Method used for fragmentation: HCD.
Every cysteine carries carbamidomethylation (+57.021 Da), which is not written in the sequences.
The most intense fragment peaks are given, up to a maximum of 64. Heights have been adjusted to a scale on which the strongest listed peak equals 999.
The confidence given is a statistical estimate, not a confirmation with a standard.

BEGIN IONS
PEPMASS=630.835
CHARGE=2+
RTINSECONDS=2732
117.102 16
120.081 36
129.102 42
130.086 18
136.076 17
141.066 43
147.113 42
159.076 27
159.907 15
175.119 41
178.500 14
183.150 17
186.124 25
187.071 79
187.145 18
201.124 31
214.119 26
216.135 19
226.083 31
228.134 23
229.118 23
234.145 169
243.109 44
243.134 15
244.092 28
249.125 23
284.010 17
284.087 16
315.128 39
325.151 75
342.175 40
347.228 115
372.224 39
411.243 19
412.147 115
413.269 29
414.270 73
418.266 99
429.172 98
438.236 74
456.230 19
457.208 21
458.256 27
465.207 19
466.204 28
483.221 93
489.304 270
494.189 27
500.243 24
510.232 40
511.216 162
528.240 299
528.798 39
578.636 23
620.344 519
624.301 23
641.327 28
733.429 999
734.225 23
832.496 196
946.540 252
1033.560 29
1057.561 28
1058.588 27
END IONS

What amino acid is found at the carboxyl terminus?
Lysine, i.e. K.

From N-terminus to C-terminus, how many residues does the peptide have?
12 amino acid residues.

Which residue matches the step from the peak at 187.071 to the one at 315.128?
The step is 128.057; glutamine (Q) has residue mass 128.059 and matches it.

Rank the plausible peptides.
ADQNVIMAALSK (99%)

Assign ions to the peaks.
147.113 y1, 234.145 y2, 347.228 y3, 418.266 y4, 489.304 y5, 620.344 y6, 733.429 y7, 832.496 y8, 946.540 y9, 187.071 b2, 315.128 b3, 429.172 b4, 528.240 b5, 641.327 b6, 129.102 y1-18, 130.086 y1-17, 216.135 y2-18, 1057.561 y10-17, 528.798 y10-18(2+), 412.147 b4-17, 510.232 b5-18, 511.216 b5-17, 624.301 b6-17, 159.076 a2, 500.243 a5, 186.124 NV-28 internal, 201.124 LS internal, 214.119 NV internal, 243.109 QN internal, 244.092 DQ internal, 342.175 QNV internal, 457.208 DQNV internal

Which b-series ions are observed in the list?
b2, b3, b4, b5 and b6.

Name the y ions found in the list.
y1, y2, y3, y4, y5, y6, y7, y8 and y9.

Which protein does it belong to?
NCK-interacting protein with SH3 domain (NCKIPSD, Q9NZQ3), residues 568 to 579.

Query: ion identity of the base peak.
m/z 733.429, ion y7, the last 7 residues (IMAALSK), charge 1+.